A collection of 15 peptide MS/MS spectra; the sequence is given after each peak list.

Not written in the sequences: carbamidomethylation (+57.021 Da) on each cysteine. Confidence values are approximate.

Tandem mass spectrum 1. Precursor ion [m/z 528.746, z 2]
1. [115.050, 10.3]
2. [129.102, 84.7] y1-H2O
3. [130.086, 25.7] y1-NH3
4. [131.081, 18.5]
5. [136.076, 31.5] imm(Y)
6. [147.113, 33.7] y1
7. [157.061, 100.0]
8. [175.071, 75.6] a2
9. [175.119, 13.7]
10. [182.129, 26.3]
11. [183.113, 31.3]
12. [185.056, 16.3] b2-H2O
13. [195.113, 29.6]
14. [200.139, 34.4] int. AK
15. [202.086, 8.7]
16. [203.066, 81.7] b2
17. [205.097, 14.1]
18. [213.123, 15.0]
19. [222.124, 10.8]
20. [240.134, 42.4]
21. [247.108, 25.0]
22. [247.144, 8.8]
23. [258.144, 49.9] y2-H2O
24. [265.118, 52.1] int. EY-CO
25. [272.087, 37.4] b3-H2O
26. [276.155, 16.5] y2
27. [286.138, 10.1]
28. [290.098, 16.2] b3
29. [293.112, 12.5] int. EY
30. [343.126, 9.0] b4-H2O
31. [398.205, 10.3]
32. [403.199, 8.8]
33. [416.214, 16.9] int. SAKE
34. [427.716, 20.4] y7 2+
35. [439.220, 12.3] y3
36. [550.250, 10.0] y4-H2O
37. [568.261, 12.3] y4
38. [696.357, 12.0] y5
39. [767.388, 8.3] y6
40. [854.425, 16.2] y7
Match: SDSAKEYEK (confidence 0.99)
Formula: C44H69N11O19 | Matched intensity: 64% | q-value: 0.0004

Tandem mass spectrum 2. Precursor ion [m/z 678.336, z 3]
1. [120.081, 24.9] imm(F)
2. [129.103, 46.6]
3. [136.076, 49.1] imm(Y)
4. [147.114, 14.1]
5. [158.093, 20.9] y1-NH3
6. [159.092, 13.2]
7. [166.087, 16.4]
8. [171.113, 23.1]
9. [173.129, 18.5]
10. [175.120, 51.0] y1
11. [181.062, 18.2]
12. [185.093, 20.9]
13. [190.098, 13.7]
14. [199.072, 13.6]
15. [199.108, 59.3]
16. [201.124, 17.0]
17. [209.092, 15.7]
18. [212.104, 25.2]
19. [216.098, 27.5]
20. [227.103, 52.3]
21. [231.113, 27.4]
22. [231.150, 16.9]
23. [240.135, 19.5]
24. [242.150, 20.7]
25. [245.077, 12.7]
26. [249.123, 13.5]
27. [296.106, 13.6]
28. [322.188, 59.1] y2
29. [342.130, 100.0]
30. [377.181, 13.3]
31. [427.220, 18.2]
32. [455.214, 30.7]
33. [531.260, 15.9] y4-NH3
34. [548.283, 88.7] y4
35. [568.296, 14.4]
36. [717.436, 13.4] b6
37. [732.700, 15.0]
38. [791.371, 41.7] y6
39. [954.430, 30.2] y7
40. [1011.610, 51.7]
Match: KFIQSLTTCYNEPEFR (confidence 0.90)
Formula: C91H137N23O28S | Matched intensity: 34% | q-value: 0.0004 | Source protein: Uncharacterized protein (MGAL_10B075831, A0A8B6FBQ4)

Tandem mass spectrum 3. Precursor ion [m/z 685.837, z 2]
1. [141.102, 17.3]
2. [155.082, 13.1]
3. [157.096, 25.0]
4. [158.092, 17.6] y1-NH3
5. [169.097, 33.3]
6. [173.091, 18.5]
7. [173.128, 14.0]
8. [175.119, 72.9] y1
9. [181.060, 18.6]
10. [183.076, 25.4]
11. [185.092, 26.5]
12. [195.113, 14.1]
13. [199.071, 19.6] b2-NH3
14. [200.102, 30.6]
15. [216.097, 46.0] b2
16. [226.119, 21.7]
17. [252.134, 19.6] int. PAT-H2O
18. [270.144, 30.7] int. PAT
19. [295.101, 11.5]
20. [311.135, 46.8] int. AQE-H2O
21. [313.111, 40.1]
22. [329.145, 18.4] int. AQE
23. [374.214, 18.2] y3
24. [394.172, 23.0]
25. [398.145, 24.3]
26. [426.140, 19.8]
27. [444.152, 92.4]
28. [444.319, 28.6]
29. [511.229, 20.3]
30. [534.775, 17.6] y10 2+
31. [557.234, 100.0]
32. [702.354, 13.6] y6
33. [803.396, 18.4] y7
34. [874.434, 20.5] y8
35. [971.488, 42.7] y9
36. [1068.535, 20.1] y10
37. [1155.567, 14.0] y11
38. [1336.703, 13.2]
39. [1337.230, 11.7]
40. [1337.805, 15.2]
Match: SQSPPATAQEAQR (confidence 0.99)
Formula: C55H91N19O22 | Matched intensity: 40% | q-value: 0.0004 | Source protein: Collagen, type VI, alpha (MGAL_10B082815, A0A8B6CFS9)

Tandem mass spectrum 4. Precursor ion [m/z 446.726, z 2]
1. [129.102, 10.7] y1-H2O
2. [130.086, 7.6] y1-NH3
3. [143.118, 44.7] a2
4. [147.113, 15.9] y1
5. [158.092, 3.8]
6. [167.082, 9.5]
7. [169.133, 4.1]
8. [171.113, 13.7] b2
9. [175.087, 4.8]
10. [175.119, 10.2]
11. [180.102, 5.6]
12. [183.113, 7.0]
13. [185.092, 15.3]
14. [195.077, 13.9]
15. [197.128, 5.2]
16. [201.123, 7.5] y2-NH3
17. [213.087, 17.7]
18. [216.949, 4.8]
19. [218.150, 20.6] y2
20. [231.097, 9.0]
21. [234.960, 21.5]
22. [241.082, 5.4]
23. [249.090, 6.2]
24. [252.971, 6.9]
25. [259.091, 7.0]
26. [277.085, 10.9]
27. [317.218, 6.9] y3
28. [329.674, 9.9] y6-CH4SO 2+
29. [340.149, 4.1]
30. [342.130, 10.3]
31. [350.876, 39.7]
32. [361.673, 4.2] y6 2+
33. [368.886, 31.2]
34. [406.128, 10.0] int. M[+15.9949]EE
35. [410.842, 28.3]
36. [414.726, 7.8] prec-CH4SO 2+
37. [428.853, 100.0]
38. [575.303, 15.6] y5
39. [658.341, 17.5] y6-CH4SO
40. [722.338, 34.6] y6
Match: GLM[+15.9949]EEVAK (confidence 0.99)
Formula: C37H65N9O14S | Matched intensity: 37% | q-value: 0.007 | Source protein: Large ribosomal subunit protein eL24 (MGAL_10B009541, A0A8B6C757)

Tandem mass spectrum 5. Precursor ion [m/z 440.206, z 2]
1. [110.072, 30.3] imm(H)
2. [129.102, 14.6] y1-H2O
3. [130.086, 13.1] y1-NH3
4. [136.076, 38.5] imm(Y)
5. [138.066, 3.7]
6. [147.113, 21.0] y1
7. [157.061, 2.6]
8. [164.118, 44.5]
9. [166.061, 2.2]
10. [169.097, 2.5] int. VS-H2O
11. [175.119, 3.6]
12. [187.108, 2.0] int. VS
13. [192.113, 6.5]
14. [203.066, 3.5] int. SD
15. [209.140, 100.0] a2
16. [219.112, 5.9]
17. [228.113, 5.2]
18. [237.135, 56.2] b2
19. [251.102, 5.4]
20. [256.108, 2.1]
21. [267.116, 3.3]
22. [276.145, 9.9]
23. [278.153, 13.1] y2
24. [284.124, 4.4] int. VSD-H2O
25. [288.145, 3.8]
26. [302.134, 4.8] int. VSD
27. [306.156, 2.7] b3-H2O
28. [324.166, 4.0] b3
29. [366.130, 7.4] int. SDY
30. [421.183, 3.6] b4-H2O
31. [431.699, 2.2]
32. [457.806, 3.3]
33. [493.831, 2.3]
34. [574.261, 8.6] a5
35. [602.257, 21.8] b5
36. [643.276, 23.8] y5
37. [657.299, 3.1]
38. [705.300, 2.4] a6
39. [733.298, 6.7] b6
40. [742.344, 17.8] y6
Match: HVSDYMK (confidence 0.99)
Formula: C38H58N10O12S | Matched intensity: 79% | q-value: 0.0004 | Source protein: Large ribosomal subunit protein uL18 (MGAL_10B016514, A0A8B6GGN9)

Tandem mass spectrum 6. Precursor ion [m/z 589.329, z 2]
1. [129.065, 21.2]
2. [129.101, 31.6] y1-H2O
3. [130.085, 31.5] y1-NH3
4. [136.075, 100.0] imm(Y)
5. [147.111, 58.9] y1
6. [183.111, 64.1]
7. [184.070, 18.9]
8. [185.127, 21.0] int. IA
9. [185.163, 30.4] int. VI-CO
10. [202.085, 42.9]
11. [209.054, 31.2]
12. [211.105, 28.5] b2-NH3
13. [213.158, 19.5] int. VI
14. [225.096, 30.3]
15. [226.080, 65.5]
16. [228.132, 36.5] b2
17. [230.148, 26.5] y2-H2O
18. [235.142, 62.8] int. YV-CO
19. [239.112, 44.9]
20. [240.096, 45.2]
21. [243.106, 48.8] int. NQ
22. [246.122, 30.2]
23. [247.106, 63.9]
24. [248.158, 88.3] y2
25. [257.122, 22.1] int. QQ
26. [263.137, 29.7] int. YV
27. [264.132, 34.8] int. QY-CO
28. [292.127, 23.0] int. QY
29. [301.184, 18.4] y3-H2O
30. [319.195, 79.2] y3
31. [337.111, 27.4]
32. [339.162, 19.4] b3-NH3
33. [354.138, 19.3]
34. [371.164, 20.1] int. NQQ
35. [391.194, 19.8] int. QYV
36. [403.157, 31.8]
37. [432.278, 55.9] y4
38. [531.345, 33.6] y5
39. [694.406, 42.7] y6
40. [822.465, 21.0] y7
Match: INQQYVIATK (confidence 0.99)
Formula: C53H88N14O16 | Matched intensity: 65% | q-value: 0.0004

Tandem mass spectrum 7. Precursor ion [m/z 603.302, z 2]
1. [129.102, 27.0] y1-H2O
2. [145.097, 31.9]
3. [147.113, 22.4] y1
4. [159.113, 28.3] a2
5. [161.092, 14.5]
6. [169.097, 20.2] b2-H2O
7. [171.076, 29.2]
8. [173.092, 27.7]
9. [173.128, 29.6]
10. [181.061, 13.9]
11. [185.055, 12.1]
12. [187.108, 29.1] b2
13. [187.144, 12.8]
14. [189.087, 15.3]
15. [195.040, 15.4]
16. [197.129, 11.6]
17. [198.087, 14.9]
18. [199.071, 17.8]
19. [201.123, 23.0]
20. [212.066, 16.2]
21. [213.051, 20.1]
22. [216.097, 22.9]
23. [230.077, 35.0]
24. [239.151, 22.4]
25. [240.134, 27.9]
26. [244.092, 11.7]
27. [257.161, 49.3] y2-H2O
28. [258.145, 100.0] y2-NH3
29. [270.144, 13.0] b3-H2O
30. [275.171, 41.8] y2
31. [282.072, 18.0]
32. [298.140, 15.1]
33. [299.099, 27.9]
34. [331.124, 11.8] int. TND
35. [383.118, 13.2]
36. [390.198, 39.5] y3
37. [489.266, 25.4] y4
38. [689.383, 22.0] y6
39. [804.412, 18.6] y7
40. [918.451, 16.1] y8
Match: VSTNDSLVDQK (confidence 0.99)
Formula: C49H84N14O21 | Matched intensity: 48% | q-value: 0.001

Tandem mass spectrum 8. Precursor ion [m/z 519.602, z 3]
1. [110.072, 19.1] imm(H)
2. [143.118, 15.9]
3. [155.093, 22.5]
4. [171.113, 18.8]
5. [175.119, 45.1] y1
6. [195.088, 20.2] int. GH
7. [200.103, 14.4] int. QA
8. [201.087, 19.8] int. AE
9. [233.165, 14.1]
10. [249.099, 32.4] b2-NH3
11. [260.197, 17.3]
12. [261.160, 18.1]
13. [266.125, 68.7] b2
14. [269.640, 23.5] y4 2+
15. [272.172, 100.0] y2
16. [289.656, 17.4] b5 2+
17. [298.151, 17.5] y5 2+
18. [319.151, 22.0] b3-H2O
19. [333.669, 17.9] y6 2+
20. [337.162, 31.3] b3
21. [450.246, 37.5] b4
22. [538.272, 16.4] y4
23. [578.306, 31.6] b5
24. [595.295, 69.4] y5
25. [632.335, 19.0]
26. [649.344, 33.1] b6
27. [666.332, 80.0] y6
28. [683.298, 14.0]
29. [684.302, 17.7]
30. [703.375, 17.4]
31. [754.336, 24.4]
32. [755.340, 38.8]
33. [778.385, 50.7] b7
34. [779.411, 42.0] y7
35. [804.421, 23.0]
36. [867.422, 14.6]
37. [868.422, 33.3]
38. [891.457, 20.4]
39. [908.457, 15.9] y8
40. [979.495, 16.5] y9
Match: HQALQAELAGHEPR (confidence 0.99)
Formula: C66H105N23O21 | Matched intensity: 72% | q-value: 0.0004 | Source protein: Spectrin alpha (MGAL_10B045158, A0A8B6D810)

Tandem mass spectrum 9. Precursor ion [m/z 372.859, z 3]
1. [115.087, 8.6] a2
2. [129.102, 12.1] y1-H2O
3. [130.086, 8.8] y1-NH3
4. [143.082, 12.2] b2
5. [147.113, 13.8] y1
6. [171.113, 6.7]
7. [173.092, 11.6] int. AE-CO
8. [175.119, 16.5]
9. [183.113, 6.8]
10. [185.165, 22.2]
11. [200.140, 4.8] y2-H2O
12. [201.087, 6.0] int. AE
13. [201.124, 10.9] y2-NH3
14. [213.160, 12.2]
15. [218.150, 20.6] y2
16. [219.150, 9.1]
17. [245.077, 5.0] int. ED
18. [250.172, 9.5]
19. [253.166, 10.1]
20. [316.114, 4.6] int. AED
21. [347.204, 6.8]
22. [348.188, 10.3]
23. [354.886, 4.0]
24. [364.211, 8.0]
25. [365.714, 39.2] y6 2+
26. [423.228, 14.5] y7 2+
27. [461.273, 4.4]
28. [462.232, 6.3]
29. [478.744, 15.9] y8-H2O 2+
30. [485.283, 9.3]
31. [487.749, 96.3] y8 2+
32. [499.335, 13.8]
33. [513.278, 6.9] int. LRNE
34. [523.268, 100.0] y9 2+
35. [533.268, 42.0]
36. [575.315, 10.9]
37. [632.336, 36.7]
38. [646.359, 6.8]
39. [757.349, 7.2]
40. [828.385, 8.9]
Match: AAEDLRNEAK (confidence 0.99)
Formula: C45H77N15O18 | Matched intensity: 59% | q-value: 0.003 | Source protein: Troponin I (MGAL_10B028656, A0A8B6HST1)

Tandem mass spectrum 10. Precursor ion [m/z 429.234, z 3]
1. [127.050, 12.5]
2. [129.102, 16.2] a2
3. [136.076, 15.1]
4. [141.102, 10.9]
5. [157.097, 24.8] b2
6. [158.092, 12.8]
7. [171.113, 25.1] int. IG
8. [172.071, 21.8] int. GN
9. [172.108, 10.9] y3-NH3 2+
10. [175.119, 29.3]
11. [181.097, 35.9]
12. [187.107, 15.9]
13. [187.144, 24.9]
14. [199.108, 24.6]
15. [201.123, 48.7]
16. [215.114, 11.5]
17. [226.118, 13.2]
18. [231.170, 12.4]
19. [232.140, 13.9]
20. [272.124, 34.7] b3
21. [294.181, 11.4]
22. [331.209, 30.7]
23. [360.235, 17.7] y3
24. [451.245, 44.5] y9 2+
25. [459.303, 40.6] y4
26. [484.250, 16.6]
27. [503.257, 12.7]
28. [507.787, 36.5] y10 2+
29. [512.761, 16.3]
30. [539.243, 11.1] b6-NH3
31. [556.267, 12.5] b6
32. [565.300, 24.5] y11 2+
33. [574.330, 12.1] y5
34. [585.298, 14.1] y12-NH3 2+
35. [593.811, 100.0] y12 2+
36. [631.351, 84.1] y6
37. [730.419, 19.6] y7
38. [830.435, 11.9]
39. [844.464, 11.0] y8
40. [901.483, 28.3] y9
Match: VGDIGNVGDVGRK (confidence 0.99)
Formula: C53H92N18O19 | Matched intensity: 61% | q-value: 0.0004 | Source protein: Uncharacterized protein (MGAL_10B077658, A0A8B6E5V0)

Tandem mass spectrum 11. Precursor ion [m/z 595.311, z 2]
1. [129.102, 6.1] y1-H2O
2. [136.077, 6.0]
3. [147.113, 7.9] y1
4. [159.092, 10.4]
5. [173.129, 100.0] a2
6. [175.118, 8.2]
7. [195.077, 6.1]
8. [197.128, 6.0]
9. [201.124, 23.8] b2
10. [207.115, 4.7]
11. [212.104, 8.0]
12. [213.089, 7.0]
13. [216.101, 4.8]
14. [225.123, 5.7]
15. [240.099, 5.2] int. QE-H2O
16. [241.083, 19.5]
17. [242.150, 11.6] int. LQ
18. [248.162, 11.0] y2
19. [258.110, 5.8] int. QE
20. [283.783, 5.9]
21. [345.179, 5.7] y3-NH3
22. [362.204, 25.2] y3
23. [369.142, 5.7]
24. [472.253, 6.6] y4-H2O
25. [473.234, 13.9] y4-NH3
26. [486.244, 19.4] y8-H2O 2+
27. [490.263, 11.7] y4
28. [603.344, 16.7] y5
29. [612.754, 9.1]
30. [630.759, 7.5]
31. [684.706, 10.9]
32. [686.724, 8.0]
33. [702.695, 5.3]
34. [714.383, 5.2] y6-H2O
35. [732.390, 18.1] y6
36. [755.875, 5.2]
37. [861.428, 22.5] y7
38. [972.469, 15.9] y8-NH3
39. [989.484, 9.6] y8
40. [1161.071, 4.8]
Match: SLQEELQNTK (confidence 0.99)
Formula: C49H84N14O20 | Matched intensity: 70% | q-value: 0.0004

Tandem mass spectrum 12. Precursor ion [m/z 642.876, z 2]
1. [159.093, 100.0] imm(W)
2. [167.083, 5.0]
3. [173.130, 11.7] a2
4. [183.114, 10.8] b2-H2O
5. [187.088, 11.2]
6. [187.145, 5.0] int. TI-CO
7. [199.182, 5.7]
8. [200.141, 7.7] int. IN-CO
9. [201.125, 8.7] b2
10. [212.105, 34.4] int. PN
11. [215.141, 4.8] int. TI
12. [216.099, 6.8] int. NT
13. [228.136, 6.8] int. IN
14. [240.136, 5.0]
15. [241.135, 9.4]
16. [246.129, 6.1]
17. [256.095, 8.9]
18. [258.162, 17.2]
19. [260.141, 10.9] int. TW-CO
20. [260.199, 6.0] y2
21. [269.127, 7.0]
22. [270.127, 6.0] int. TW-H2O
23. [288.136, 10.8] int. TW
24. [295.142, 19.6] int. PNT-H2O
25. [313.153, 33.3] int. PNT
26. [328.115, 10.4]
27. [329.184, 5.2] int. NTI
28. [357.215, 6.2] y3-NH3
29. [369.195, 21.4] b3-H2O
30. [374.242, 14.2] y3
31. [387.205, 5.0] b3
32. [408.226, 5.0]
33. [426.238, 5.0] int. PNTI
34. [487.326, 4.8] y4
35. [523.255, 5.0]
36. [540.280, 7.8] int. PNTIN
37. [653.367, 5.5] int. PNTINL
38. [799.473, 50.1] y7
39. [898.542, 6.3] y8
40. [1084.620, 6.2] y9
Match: VTWVPNTINLK (confidence 0.99)
Formula: C60H97N15O16 | Matched intensity: 81% | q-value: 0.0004

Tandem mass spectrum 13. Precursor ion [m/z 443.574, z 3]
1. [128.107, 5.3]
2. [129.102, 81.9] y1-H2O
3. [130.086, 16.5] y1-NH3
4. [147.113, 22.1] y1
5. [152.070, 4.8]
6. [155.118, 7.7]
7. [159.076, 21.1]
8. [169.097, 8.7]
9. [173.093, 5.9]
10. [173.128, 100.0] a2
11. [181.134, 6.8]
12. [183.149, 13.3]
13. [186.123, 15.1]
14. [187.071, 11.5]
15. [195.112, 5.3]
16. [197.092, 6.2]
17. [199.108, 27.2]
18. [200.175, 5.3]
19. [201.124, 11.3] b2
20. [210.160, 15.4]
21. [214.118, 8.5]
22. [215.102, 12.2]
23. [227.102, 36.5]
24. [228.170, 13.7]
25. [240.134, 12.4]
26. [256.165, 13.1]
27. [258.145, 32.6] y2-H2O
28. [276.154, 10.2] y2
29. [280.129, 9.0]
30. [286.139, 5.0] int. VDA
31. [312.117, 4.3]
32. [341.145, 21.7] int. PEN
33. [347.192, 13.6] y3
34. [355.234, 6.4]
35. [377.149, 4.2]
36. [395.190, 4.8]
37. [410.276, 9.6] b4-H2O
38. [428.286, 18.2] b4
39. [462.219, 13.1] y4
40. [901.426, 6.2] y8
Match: TVKVPENVDAEK (confidence 0.99)
Formula: C57H97N15O21 | Matched intensity: 56% | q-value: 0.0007

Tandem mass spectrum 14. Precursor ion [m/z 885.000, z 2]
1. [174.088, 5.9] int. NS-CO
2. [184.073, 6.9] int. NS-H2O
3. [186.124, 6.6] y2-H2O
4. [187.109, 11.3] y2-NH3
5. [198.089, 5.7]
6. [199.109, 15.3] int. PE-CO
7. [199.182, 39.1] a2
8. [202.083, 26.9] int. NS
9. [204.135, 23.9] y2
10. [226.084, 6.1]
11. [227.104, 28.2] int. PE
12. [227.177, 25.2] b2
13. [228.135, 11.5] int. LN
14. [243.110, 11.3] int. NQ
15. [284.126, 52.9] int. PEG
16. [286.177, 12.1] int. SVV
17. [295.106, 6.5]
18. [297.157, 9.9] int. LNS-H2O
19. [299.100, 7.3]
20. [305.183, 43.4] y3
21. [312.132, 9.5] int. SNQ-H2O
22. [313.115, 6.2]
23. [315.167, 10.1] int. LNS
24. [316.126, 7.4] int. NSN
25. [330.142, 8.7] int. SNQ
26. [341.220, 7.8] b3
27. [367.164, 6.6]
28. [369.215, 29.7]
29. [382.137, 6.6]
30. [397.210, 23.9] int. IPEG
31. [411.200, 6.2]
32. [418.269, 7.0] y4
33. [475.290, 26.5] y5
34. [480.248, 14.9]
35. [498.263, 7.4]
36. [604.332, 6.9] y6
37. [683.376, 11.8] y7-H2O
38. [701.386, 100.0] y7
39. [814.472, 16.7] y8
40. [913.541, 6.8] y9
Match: ILNSNQSVVIPEGLTGK (confidence 0.99)
Formula: C77H133N21O26 | Matched intensity: 85% | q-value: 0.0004 | Source protein: Large ribosomal subunit protein uL6 (MGAL_10B005528, A0A8B6D5A0)

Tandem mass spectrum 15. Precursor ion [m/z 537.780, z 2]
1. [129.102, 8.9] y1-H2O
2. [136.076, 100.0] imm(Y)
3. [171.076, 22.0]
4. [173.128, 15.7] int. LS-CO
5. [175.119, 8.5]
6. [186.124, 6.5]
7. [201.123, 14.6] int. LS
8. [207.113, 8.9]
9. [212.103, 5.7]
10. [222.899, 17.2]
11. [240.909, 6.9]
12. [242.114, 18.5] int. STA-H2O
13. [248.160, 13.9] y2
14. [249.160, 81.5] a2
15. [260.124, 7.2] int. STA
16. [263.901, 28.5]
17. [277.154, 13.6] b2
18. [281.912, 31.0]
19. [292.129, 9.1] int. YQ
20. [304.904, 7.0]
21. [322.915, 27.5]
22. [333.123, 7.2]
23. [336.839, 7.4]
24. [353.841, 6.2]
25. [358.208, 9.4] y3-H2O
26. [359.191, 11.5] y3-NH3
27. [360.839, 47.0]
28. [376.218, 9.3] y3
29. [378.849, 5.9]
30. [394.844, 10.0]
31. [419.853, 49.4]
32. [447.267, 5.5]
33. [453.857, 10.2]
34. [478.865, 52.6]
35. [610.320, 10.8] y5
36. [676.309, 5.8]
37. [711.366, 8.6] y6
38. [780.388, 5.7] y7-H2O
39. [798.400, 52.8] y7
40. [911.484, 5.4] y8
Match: YLSTAYQTK (confidence 0.99)
Formula: C49H75N11O16 | Matched intensity: 51% | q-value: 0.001

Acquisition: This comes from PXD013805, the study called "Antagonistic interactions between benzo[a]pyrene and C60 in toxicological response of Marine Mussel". Species sampled: Mytilus galloprovincialis. Sample details: material: digestive gland. Digestion: trypsin. Source instrument: LTQ Orbitrap Velos.